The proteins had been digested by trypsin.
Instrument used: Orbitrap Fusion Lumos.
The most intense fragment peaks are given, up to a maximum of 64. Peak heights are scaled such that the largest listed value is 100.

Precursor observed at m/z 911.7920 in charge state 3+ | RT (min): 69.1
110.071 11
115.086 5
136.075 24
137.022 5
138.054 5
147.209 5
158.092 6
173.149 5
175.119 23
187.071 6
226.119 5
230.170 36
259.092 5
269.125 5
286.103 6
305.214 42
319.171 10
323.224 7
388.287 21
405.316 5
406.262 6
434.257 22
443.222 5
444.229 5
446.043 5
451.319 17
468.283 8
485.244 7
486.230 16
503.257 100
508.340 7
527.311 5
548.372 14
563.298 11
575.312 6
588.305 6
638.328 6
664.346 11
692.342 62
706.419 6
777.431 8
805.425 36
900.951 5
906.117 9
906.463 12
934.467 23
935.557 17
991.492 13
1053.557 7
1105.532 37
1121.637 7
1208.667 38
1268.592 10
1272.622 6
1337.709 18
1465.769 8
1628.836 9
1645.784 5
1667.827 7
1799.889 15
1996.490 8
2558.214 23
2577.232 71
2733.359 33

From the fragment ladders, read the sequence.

The precursor is at m/z 911.7920, its charge is 3+, and its neutral mass is 2732.354 Da.

Starting from water plus a proton (19.018), the y series reads from the C-terminus:
y1 175.119: +156.101 = R
y3 319.171: +144.052 = maybe G + S; order not shown
y5 503.257: +184.086 = maybe P + S; order not shown
y6 935.557: +432.300 = K(+304.21)
y7 1121.637: +186.080 = W
y8 1208.667: +87.030 = S
y9 1337.709: +129.042 = E
y10 1465.769: +128.060 = Q
y11 1628.836: +163.067 = Y
y13 1799.889: +171.053 = maybe G + N; order not shown
The last y ion falls 933.47 short of MH+, which corresponds to unidentified residues

Starting from a proton (1.007), the b series reads from the N-terminus:
b1 434.257: +433.250 = E with the terminal +304.21
b2 563.298: +129.041 = E
b3 692.342: +129.044 = E
b4 805.425: +113.083 = L/I
b5 934.467: +129.042 = E
b6 991.492: +57.025 = G
b7 1105.532: +114.040 = N
b8 1268.592: +163.060 = Y

These steps get as far as [TMTpro]-EEELEGNYQESWK[TMTpro]{184.086}{144.052}R, leaving the gaps open. L stands for leucine or isoleucine, which have the same mass.

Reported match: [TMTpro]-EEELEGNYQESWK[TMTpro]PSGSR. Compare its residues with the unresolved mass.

184.086 = PS (calculated 184.085)
144.052 = GS (calculated 144.053)
Calculated mass 2732.354 Da; observed 2732.354 Da.

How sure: very high
Marked peaks: y1 at 175.119, y3 at 319.171, y5 at 503.257, y6 at 935.557, y6++ at 468.283, y7 at 1121.637, y8 at 1208.667, y9 at 1337.709, y10 at 1465.769, y11 at 1628.836, y13 at 1799.889, b1 at 434.257, b2 at 563.298, b3 at 692.342, b4 at 805.425, b5 at 934.467, b6 at 991.492, b7 at 1105.532, b8 at 1268.592, y1-NH3 at 158.092, y5-H2O at 485.244, y5-NH3 at 486.230, a1 at 406.262, a3 at 664.346, a4 at 777.431, precursor-NH3+++ at 906.117, precursor at 2733.359, internal EG at 187.071, internal EE at 259.092, internal SWK[TMTpro] at 706.419, Imm-Y at 136.075, cleaved tag at 305.214